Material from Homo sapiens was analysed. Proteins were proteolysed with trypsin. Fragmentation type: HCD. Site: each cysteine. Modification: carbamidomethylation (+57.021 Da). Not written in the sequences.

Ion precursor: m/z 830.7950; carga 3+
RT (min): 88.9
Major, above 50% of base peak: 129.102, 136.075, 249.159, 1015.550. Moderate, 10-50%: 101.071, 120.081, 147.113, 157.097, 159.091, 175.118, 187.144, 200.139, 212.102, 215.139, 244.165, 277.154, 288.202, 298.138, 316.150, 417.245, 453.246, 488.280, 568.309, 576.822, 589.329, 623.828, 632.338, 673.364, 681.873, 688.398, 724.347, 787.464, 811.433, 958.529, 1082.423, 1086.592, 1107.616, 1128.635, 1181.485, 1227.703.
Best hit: YIKDKYPNLQVIGGNVVTAAQAK
Posterior probability: 99%
Mods: none | Calculated mass: 2489.3642 Da | Error: -0.4 ppm | Explained intensity: 74% | Backbone bonds with an ion: 13 of 22 | Species: Homo sapiens | Neutral mass: 2489.363 Da | Order not fixed by the main ion series: Y1-I2, K3-Y6, P7-L9, G14-N15, A20-A22
Peak labels: immonium Q = 101.07; y1-H2O = 129.10; immonium Y = 136.08; y1 = 147.11; y2-H2O = 200.14; int PN = 212.10; a2 = 249.16; b2 = 277.15; y4 = 417.25; int PNLQ = 453.25; y5 = 488.28; b9(2+) = 568.31; y6 = 589.33; b10-NH3(2+) = 623.83; b10(2+) = 632.34; b11-NH3(2+) = 673.36; b11(2+) = 681.87; y7 = 688.40; y8 = 787.46; b6 = 811.43; y10 = 958.53; y11 = 1015.55; y21(2+) = 1107.62; y12 = 1128.64; y13 = 1227.70